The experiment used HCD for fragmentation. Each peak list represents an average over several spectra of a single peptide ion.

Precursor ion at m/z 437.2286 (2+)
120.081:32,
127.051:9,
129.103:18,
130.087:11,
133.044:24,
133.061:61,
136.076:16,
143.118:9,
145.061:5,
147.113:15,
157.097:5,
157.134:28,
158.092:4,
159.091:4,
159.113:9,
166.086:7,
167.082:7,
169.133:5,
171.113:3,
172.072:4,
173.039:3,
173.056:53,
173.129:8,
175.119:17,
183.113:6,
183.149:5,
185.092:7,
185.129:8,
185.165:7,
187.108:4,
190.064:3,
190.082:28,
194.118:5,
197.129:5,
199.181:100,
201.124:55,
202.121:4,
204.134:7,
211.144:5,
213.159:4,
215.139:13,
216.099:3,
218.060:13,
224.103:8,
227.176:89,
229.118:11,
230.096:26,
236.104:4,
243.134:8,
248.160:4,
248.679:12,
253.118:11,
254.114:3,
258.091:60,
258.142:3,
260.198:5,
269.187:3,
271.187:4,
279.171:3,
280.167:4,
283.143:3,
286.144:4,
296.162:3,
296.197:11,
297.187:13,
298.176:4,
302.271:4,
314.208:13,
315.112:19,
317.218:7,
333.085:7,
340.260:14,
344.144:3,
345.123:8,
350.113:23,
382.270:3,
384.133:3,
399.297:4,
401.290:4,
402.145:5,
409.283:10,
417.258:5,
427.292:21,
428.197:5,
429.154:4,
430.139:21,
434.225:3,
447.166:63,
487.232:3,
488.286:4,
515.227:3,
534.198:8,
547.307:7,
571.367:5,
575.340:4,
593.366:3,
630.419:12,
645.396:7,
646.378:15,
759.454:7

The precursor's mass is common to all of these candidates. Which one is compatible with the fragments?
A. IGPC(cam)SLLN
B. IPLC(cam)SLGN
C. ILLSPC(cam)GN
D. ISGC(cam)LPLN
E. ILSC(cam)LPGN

C - ILLSPC(cam)GN.

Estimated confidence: 99%
Peak annotations: Imm-C(cam) at 133.044; y1 at 133.061; y2-H2O at 172.072; y2-NH3 at 173.056; y2 at 190.082; a2 at 199.181; b2 at 227.176; internal LSP-H2O at 280.167; internal LLS-H2O at 296.197; internal LSP at 298.176; internal LLS at 314.208; internal PC(cam)G at 315.112; y3-NH3 at 333.085; b3 at 340.260; internal SPC(cam) at 345.123; y3 at 350.113; a4 at 399.297; internal SPC(cam)G at 402.145; b4-H2O at 409.283; b4 at 427.292; y4-H2O at 429.154; y4-NH3 at 430.139; y4 at 447.166; y5 at 534.198